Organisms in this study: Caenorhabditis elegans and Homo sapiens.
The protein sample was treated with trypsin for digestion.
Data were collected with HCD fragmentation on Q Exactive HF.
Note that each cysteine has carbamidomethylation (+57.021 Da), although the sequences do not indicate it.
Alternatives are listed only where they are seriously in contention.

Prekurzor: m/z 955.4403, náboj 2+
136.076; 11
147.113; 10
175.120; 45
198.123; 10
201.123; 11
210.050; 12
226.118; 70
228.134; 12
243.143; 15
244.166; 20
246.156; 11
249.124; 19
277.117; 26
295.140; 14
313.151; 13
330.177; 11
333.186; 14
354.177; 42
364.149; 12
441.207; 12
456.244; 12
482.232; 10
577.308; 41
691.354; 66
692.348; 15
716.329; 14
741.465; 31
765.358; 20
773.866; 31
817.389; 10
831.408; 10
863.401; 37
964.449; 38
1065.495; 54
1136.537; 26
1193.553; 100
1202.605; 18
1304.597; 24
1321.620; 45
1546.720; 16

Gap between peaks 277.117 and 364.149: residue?
It works out to 87.032, which fits serine (S) (residue mass 87.032).

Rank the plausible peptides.
1. FESPQQGATTGDNPFSAR: 99%

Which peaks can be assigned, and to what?
1193.55 is y12 | 226.12 is int PQ | 691.35 is y6 | 1065.50 is y10 | 175.12 is y1 | 1321.62 is y13 | 354.18 is int PQQ | 577.31 is y5 | 964.45 is y9 | 863.40 is y8 | 773.87 is y15++ | 1136.54 is y11 | 277.12 is b2 | 1304.60 is y13-NH3 | 765.36 is y15-NH3++ | 249.12 is a2 | 1546.72 is y15 | 295.14 is int SPQ-H2O | 716.33 is y14-H2O++ | 333.19 is y3 | 313.15 is int SPQ | 364.15 is b3 | 441.21 is int SPQQ | 246.16 is y2 | 198.12 is int PQ-CO | 817.39 is y16++ | 482.23 is int PQQGA

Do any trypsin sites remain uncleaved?
None.

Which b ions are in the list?
b2 and b3.